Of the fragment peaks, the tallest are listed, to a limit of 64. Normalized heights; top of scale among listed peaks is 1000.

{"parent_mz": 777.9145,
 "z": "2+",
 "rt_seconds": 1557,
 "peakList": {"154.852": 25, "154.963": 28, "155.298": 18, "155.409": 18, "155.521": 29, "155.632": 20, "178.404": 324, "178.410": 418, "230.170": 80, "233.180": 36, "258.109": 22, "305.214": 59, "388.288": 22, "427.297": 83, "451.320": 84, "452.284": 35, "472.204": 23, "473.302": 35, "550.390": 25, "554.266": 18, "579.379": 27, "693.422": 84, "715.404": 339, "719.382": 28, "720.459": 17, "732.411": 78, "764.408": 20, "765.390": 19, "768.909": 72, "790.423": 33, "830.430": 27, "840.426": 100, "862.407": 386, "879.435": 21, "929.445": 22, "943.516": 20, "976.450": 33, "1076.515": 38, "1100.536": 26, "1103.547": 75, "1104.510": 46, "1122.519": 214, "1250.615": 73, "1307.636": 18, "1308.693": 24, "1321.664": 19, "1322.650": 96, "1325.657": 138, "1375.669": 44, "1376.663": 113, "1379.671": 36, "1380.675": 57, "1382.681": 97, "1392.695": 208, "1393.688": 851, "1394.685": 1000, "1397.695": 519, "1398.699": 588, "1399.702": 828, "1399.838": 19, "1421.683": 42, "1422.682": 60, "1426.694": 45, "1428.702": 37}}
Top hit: [+304.2071]-FC[+57.0215]LDNGAK[+304.2071], carrying a sodium ion in place of a proton (+21.982 Da) at an undetermined site
Estimated probability: 0.40
Other possibilities: none of these, 0.60
Neutral mass: 1553.814 Da
Matched peaks: {"cleaved tag": 305.214, "y1": 451.320, "b1": 452.284, "y3": 579.379, "y4": 693.422, "precursor-H2O^2+": 768.909, "y5": 830.430, "b4": 862.407, "y6": 943.516, "b5": 976.450, "a7": 1076.515, "y7": 1103.547, "b7": 1104.510}

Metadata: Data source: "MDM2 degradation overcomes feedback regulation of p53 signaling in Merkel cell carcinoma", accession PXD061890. Sample from Homo sapiens. The protease here was trypsin. Fragmentation: HCD; instrument: Orbitrap Fusion Lumos.